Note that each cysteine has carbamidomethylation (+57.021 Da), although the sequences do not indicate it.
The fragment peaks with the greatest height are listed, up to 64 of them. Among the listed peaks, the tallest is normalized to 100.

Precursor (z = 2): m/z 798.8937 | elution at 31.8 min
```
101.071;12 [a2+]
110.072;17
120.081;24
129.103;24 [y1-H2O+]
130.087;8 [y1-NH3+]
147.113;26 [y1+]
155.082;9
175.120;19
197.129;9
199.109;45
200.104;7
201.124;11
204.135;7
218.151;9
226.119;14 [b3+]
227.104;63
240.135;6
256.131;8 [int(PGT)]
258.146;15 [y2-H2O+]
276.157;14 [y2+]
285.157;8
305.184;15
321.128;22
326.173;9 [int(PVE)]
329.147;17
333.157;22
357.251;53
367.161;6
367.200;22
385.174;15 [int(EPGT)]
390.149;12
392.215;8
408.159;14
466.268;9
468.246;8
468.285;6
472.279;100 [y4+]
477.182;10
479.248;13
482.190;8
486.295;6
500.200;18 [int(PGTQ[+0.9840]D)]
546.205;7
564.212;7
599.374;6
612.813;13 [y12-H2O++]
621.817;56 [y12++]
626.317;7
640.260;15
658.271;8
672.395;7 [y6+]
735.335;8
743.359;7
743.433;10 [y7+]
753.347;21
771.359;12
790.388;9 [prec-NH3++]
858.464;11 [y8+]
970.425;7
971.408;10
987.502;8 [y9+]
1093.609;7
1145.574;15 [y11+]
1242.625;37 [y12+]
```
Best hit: GAPEPGTQ[+0.9840]DASIPVEK [near certain, 99%]
PTMs: deamidation on Q8
Molecular formula: C68H109N17O27
Monoisotopic mass: 1595.7679 Da
Precursor mass error: +3.1 ppm
Matched intensity: 41%
Backbone bonds with an ion: 10 of 15
Protein match: NAD-dependent protein deacylase sirtuin-5, mitochondrial (SIRT5, Q9NXA8)
Measured neutral mass: 1595.773 Da
Order not shown by the fragments: G1-P3, G6-T7, S11-I12, P13-V14

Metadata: Sampled organism(s): Homo sapiens. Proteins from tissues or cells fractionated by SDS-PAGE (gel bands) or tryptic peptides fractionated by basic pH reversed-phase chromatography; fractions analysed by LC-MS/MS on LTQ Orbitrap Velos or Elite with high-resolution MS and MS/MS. The proteins had been digested by trypsin. Fragmentation used: HCD.